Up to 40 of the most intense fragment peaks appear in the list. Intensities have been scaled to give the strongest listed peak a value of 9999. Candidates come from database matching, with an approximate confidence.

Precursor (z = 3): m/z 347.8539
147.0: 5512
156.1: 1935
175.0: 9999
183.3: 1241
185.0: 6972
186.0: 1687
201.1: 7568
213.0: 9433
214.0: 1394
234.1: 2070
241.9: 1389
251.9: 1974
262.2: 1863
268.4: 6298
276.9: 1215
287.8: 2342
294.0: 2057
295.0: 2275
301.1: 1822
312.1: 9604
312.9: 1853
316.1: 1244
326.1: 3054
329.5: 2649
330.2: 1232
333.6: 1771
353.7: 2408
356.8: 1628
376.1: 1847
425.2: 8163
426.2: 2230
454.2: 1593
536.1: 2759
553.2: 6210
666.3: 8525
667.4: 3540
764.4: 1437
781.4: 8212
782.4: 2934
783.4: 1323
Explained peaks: 175.0 [y1], 312.1 [y2], 213.0 [y3++], 666.3 [y5], 781.4 [y6], 425.2 [y3], 185.0 [y4+++], 553.2 [y4], 667.4 [y5 isotope], 782.4 [y6 isotope], 426.2 [y3 isotope], 376.1 [b3], 333.6 [y5++], 356.8 [b6-H2O++], 764.4 [y6-NH3]
Candidates, best first:
1) YPDLQIHR (confidence 99%)
Mods: none; Monoisotopic mass: 1040.5403 Da; Share of listed intensity explained: 58%; Cleavages seen: 6 of 7; From protein: Ribonuclease R (rnr, D6GTG6); Protein's organism: Filifactor alocis; Precursor neutral mass: 1040.540 Da; Order not fixed by the main ion series: Y1-P2

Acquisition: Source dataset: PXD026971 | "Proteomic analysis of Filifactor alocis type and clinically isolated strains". The origin of the sample is Filifactor alocis. Sample details: material: cells; medium: fastidious anaerobe agar; time: 3 days; extract: tryptic digest (PreOmics iST). Protease used: trypsin. Acquisition details: instrument Orbitrap Fusion, fragmentation HCD. Low-resolution MS/MS; allow 0.5 m/z on fragment masses.